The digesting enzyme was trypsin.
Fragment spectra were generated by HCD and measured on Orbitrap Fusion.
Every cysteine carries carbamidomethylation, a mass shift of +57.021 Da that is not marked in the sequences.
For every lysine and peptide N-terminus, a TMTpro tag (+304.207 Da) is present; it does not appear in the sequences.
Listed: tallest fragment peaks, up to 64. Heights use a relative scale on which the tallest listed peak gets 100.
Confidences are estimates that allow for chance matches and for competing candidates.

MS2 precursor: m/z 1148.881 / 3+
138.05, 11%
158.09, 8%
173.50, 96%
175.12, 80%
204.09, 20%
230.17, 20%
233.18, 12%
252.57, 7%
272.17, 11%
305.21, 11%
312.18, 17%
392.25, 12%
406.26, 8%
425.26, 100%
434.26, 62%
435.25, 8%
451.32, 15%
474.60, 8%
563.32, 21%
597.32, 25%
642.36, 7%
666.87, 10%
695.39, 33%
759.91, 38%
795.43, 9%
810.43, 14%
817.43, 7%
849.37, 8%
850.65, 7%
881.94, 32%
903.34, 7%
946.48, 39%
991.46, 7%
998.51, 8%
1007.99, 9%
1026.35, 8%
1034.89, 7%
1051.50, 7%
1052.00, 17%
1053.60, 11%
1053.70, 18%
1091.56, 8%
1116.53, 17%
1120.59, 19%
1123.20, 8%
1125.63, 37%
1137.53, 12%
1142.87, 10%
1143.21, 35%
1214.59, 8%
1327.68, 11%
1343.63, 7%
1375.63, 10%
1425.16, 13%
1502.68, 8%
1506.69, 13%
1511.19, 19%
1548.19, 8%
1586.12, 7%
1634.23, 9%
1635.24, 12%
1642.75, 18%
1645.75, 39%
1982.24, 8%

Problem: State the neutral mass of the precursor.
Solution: The m/z less the proton mass (1.00728), all multiplied by 3, is 3443.621 Da.

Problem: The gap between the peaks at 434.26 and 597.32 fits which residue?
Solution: It works out to 163.06, which fits tyrosine (Y) (residue mass 163.06).

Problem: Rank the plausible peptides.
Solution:
1. EYVNSTSEESHDEDEIRPVQQQDLHR - very high

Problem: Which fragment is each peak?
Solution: 158.09: y1-NH3; 175.12: y1; 305.21: tag ion; 312.18: y2; 406.26: a1; 425.26: y3; 434.26: b1; 597.32: b2; 695.39: y11++; 759.91: y12++; 810.43: b4; 817.43: y13++; 881.94: y14++; 998.51: b6; 1007.99: y16++; 1051.50: y17++; 1120.59: y9; 1142.87: parent-H2O+++; 1143.21: parent-NH3+++; 1214.59: b8; 1343.63: b9

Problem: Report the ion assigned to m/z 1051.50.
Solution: That's y17++ at m/z 1051.50, in other words the last 17 residues (SHDEDEIRPVQQQDLHR), charge 2+.

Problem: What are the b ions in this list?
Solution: b1, b2, b4, b6, b8 and b9.